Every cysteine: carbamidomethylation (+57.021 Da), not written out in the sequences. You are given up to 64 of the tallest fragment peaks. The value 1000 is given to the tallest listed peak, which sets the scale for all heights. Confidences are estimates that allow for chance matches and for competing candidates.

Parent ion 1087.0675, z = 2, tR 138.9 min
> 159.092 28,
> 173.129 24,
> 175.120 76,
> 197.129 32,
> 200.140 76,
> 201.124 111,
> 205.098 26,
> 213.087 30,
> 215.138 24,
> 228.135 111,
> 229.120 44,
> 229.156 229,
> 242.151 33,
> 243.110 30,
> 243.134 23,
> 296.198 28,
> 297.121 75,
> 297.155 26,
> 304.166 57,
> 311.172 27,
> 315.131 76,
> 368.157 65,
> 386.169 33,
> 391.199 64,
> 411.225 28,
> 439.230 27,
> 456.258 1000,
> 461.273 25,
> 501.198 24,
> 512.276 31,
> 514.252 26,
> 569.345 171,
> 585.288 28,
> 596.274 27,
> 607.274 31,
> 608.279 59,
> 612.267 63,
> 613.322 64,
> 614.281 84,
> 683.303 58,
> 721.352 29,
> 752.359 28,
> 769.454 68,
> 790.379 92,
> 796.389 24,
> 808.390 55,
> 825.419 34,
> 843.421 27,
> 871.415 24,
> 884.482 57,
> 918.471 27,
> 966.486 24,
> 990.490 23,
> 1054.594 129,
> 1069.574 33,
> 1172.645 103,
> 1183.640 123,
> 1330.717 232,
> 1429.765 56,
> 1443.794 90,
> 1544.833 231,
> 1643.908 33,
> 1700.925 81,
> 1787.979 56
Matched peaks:
* 456.258 = y4
* 1330.717 = y12
* 1544.833 = y14
* 569.345 = y5
* 1054.594 = y10
* 1183.640 = y11
* 201.124 = internal VT
* 1443.794 = y13
* 1700.925 = y16
* 315.131 = b3
* 175.120 = y1
* 297.121 = b3-H2O
* 769.454 = y7
* 368.157 = b4-H2O
* 612.267 = b7-NH3
* 884.482 = y8
* 1787.979 = y17
* 229.120 = internal LD
* 825.419 = b9-H2O
* 386.169 = b4
* 1643.908 = y15
* 197.129 = internal TL-H2O
* 843.421 = b9
* 439.230 = y4-NH3
* 215.138 = internal TL
* 173.129 = internal VT-CO
* 990.490 = b10
Interpretation: EANASGVTLFEGLDSILPPSR
P(correct): 99%
Modifications: none; Calculated monoisotopic mass: 2172.1063 Da; Precursor mass error: +6.5 ppm; Share of listed intensity explained: 63%; Cleavages seen: 14 of 20; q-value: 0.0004; Measured neutral mass: 2172.120 Da

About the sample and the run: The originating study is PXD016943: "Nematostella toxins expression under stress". The analysed material came from Nematostella vectensis. The sample: material: whole polyps (3 females pooled); strain: North Carolina population; treatment: control (20 °C, normal conditions). Protease: trypsin. MS/MS on Q Exactive, fragmentation by HCD.